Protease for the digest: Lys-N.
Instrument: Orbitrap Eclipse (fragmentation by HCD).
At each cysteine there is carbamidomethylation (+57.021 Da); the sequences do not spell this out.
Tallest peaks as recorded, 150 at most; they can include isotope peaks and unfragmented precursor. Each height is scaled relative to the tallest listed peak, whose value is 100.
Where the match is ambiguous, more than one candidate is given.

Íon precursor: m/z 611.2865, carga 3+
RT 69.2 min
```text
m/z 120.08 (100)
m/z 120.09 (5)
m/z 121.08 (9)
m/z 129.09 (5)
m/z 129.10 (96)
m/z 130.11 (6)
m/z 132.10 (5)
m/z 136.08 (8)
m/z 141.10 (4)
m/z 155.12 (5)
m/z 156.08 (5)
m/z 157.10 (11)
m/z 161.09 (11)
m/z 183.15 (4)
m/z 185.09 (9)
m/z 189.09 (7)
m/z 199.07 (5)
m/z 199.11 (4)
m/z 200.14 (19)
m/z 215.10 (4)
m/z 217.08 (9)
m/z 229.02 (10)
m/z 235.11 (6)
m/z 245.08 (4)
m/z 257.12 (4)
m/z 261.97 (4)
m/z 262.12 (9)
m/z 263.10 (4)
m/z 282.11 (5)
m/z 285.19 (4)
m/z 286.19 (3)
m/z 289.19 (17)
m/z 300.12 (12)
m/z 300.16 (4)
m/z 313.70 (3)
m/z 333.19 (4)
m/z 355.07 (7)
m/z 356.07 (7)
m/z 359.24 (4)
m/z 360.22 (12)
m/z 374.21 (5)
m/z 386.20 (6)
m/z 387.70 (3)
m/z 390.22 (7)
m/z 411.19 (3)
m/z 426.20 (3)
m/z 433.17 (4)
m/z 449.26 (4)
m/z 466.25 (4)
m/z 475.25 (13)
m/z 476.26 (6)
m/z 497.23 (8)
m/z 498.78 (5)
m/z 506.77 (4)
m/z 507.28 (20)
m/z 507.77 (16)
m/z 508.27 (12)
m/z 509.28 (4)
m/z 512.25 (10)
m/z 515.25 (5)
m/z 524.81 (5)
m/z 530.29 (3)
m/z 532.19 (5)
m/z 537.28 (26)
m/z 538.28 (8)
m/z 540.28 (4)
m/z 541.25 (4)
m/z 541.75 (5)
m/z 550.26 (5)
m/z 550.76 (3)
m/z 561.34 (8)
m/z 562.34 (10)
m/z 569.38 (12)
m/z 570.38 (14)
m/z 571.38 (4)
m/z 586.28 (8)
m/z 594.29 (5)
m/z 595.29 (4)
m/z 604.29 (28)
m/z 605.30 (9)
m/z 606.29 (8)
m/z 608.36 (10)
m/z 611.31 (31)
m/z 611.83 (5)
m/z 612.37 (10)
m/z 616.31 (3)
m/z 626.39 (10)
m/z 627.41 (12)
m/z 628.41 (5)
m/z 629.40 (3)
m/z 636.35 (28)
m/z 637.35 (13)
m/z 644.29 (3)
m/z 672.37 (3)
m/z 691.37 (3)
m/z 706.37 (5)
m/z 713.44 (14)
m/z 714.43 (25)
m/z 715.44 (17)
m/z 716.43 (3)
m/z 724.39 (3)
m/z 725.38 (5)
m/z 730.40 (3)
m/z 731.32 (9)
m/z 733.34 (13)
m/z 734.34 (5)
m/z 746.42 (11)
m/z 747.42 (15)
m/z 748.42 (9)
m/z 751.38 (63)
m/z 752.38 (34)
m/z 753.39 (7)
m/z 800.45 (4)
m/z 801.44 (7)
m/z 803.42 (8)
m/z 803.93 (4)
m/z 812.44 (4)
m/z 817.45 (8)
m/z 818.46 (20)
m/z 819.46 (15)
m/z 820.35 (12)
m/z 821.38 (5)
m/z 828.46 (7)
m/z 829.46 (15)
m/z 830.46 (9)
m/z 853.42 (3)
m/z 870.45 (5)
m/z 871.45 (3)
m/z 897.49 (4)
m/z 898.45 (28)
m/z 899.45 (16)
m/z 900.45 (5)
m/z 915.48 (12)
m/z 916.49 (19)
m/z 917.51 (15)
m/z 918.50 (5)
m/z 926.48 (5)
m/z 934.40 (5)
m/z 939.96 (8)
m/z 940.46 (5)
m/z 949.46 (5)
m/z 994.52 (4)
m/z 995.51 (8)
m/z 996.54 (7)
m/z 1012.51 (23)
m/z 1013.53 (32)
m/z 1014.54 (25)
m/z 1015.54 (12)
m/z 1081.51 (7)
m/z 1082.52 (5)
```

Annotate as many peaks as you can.
- F immonium, 120.08
- b7, 751.38
- b7 M+1, 752.38
- y6, 604.29
- b8, 898.45
- b6, 636.35
- b5, 537.28
- y3, 289.19
- b8 M+1, 899.45
- y5, 475.25
- b6 M+1, 637.35
- y7, 733.34
- y4, 360.22
- y2, 161.09
- a6, 608.36
- F immonium M+1, 121.08
- internal GFG, 262.12
- y6 M+1, 605.30
- b5 M+1, 538.28
- y6-H2O, 586.28
- b10-H2O, 1081.51
- b4, 390.22
- internal DAKA, 386.20
- y5 M+1, 476.26
- y7 M+1, 734.34
- b10²⁺, 550.26
- b10-H2O M+1, 1082.52
- a8, 870.45
- b10-NH3²⁺, 541.75
- b8 M+2, 900.45
- b3, 333.19
- b10-H2O²⁺, 541.25
- a5, 509.28
- b10²⁺ M+1, 550.76
- a8 M+1, 871.45

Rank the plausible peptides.
KGFGFVDFNSEEDAKAA (0.99)
Apparently also in the isolation window: KAFTIQGAPSDSGPLRIA (3+), giving b2 200.14, y3 359.24, b5 561.34, y5 569.38, y6 626.39, b7 746.42, b8 817.45, y8 828.46